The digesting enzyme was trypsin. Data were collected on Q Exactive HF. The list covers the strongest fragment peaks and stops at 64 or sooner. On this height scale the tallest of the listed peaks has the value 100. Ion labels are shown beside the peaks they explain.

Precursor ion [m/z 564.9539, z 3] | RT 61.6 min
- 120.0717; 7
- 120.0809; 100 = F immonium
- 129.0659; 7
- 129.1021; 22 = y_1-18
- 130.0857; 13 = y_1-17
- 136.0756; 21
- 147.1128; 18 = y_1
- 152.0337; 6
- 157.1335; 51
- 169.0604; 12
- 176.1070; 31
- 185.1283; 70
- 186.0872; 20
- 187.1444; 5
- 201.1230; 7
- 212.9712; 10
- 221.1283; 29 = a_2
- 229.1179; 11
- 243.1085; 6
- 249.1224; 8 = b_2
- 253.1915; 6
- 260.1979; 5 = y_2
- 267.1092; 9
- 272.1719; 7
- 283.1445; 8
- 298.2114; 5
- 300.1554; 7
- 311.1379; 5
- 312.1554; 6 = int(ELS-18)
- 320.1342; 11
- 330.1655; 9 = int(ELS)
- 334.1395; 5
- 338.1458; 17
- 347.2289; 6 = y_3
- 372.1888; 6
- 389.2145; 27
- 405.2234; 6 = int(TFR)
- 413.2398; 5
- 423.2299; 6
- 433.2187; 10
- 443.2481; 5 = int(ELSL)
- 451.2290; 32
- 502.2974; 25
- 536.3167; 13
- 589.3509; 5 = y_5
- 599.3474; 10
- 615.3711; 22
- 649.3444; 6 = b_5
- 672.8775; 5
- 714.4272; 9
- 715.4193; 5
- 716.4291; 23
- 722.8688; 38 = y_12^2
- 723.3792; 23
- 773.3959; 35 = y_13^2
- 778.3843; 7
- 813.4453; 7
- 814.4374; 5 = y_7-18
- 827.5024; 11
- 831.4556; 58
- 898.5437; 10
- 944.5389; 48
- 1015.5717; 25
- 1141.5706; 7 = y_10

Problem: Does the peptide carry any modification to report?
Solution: No, nothing to report.

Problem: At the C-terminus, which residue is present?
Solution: K, lysine.

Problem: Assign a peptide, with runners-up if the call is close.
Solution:
1. FTFRPPDNEELSLK (90%)

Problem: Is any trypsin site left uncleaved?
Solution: Zero.

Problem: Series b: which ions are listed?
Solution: b2 and b5.

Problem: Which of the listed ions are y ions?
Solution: y1, y2, y3, y5, y10, y12 and y13.

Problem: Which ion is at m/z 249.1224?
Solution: The ion at m/z 249.1224 is b_2, corresponding to the first 2 residues (FT), charge 1+.